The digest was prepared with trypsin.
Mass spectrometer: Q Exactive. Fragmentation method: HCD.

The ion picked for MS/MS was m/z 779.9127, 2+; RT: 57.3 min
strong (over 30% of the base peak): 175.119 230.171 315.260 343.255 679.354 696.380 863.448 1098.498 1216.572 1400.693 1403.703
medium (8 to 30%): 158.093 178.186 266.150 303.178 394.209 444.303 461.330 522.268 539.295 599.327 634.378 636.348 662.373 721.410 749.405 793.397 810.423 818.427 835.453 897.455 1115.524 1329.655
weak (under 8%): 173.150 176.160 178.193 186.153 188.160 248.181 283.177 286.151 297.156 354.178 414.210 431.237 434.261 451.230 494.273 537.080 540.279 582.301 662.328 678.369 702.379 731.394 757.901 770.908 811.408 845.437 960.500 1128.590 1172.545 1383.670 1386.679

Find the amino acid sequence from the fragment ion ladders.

The precursor, m/z 779.9127 with charge state 2+, has neutral mass 1557.811 Da.

Take water plus a proton (19.018) as the start and read the y series from the C-terminus:
y1 175.119: +156.101 = R
y? 303.178: +128.059 = maybe Q, or A + G; order not shown
y? 431.237: +128.059 = Q
y? 599.327: +168.090 = maybe A + P; order not shown
y? 696.380: +97.053 = P
y? 810.423: +114.043 = N
y? 897.455: +87.032 = S
y? 1115.524: +218.069 = maybe A + M(+15.99), or M + S; order not shown
y? 1216.572: +101.048 = T
Spacing between the final y ion and MH+: 342.25 = L/I with the terminal +229.16

b-ion series, N-terminus onward, starting at 1.007 (a proton):
b1 343.255: +342.248 = L/I with the terminal +229.16
b2 444.303: +101.048 = T
b? 662.373: +218.070 = maybe A + M(+15.99), or M + S; order not shown
b? 749.405: +87.032 = S
b? 863.448: +114.043 = N
b? 960.500: +97.052 = P
b? 1128.590: +168.090 = maybe A + P; order not shown

So far the sequence reads (tmt)-LT(218.070 Da)SNP(168.090 Da)Q(128.059 Da)R, with masses in place of the unread parts. Mass does not tell L from I, so L stands for either.

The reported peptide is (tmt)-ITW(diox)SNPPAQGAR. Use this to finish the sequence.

W(diox) accounts for the 218.070 gap (calc. 218.069).
PA accounts for the 168.090 gap (calc. 168.090).
GA accounts for the 128.059 gap (calc. 128.059).
Calculated mass 1557.810 Da; observed 1557.811 Da.

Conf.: probable
Interpreted peaks:
ion	m/z
y1	175.119
y3	303.178
y4	431.237
y6	599.327
y7	696.380
y8	810.423
y9	897.455
y10	1115.524
y11	1216.572
b1	343.255
b2	444.303
b3	662.373
b4	749.405
b5	863.448
b6	960.500
b8	1128.590
y1-NH3	158.093
y3-NH3	286.151
y4-NH3	414.210
y6-NH3	582.301
y7-NH3	679.354
y8-NH3	793.397
y10-NH3	1098.498
b4-H2O	731.394
b5-H2O	845.437
a1	315.260
a3	634.378
a4	721.410
a5	835.453
parent-H2O++	770.908
internal-PPA	266.150
internal-PAQ	297.156
internal-PAQG	354.178
internal-PPAQ	394.209
internal-PPAQG	451.230
internal-PPAQGA	522.268
tag ion	230.171